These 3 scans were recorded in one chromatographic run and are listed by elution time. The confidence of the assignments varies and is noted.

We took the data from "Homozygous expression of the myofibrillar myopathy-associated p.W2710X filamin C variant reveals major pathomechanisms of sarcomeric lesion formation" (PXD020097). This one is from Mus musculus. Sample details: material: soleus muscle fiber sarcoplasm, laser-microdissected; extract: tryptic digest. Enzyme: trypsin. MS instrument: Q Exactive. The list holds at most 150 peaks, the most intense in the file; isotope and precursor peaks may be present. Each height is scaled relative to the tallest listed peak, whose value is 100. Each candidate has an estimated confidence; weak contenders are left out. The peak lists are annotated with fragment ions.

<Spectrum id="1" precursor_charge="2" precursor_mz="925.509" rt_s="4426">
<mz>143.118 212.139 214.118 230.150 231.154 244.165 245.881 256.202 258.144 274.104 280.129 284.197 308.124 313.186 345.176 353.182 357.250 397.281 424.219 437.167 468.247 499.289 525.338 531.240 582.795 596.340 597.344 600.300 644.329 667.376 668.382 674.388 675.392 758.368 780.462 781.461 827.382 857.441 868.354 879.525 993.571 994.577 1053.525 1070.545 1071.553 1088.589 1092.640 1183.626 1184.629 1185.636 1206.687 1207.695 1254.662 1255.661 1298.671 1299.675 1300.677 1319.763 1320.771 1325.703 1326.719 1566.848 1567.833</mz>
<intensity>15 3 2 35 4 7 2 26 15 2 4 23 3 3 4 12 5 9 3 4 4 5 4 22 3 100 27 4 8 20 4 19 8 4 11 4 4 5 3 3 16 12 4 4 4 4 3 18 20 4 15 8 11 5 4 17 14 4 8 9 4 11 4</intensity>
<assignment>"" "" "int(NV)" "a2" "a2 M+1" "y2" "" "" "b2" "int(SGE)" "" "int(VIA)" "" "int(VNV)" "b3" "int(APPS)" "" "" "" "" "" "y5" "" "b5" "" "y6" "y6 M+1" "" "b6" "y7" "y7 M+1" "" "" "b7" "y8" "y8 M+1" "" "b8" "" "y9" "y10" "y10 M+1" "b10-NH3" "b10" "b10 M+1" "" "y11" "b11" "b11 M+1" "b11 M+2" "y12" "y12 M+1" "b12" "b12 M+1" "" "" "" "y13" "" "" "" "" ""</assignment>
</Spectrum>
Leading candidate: [Carbamidomethyl]-SISGEINVNVIAPPSAPK
Reliability: likely
Runners-up: -

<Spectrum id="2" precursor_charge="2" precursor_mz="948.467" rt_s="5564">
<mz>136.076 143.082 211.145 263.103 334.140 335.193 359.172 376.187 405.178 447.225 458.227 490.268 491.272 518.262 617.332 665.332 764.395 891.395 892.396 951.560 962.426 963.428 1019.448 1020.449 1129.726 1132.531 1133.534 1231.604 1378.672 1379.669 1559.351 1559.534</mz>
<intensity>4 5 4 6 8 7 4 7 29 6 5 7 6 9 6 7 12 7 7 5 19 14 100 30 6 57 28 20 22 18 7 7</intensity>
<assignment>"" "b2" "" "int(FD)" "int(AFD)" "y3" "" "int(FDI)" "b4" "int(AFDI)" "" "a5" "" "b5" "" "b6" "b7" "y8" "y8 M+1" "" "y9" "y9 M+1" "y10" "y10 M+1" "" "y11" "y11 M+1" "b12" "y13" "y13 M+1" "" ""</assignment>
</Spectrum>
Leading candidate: AAFDIFVLGAED[Dehydrated]GC[Carbamidomethyl]ISTK
Reliability: likely
Runners-up: AAFDIFVLGAE[Dehydrated]DGC[Carbamidomethyl]ISTK (unlikely)

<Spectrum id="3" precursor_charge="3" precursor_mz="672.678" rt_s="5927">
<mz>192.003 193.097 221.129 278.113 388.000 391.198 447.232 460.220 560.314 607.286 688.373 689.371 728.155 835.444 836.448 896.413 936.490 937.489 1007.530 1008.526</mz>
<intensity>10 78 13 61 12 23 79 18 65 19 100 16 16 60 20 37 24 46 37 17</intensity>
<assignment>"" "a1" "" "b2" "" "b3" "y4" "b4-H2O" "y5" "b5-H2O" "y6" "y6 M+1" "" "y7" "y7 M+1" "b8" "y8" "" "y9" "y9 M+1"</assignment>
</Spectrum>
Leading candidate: [Carbamidomethyl]-YGISFVDGLATFQISNAR
Reliability: likely
Runners-up: -